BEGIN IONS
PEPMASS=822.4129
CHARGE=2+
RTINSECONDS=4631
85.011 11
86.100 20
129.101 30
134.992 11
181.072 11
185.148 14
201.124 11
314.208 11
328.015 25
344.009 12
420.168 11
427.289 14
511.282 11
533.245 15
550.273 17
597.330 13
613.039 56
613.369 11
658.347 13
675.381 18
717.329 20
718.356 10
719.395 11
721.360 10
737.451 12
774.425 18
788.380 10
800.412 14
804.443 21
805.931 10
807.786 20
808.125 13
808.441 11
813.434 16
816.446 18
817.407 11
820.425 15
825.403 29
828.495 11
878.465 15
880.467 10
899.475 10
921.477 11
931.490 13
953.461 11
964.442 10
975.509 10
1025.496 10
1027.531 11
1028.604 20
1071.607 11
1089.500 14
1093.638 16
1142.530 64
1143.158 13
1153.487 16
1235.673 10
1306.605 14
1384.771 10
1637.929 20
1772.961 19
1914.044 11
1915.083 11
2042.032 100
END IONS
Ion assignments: 1142.530 y12, 717.329 y7, 788.380 y8
Likeliest peptide: LLQFPDAAAPMGEAGR
Conf.: 60%
Lower-ranked matches: other (confidence 40%)

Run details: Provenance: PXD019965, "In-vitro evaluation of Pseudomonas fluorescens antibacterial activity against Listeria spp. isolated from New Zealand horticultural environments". Sampled organism(s): Pseudomonas fluorescens. Cultures grown 24 h in BHI broth, pelleted; whole-cell lysates urea-denatured, cysteines alkylated with iodoacetamide, trypsin digested; nanoLC-MS/MS on TripleTOF 6600 with information-dependent acquisition, ProteinPilot search against UniProt P. fluorescens. Protein digestion was performed with trypsin. Mass spectrometer: TripleTOF 6600.